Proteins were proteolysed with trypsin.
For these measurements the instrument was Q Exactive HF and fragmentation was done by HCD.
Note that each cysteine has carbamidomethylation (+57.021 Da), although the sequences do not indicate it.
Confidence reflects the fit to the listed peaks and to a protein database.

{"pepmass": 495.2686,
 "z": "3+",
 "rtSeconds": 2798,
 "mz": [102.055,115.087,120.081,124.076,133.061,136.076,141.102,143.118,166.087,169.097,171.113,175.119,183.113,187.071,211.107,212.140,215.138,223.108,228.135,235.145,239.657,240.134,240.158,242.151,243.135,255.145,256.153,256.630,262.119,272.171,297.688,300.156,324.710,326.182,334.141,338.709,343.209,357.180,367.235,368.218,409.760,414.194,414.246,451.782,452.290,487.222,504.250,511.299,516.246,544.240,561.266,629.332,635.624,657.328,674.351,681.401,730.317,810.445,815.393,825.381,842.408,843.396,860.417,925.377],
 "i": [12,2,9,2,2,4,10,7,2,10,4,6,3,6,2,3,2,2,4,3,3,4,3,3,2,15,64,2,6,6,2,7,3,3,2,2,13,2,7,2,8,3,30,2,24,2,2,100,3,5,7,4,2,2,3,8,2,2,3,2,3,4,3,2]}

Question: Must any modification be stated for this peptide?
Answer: No.

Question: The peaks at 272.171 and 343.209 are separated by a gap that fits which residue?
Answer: For a gap of 71.038, the match is alanine (A), with residue mass 71.037.

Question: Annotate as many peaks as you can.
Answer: 175.119 y1, 272.171 y2, 343.209 y3, 414.246 y4, 511.299 y5, 256.153 y5^2+, 681.401 y7, 810.445 y8, 171.113 b2, 300.156 b3, 561.266 b5, 674.351 b6, 860.417 b8, 255.145 y2-17, 326.182 y3-17, 544.240 b5-17, 657.328 b6-17, 842.408 b8-18, 843.396 b8-17, 143.118 a2, 141.102 int PA-28, 169.097 int PA, 187.071 int GE, 215.138 int LE-28, 228.135 int NL, 240.134 int PAA, 243.135 int LE, 262.119 int FN, 334.141 int GEF, 357.180 int NLE, 102.055 immonium E, 120.081 immonium F

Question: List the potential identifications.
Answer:
* LGEFNLEGIPAAPR - secure, 99%

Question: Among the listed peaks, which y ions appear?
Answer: y1, y2, y3, y4, y5, y7 and y8.